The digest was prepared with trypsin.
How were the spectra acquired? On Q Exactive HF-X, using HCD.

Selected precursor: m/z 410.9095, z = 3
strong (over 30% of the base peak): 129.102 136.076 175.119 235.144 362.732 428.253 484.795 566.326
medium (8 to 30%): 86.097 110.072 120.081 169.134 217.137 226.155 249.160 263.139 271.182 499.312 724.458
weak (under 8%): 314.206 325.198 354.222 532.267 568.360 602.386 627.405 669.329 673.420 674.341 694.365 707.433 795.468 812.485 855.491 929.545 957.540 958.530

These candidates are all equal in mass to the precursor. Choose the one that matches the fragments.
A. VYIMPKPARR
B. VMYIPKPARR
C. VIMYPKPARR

VYIMPKPARR, labeled A.

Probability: 0.99
Annotation: 86.097 (imm. L/I), 136.076 (imm. Y), 175.119 (y(1)), 226.155 (PK internal), 235.144 (a(2)), 263.139 (b(2)), 314.206 (y(5)++), 325.198 (PAR internal), 354.222 (y(6)-NH3++), 362.732 (y(6)++), 428.253 (y(7)++), 484.795 (y(8)++), 499.312 (y(4)), 566.326 (y(9)++), 627.405 (y(5)), 707.433 (y(6)-NH3), 724.458 (y(6)), 855.491 (y(7))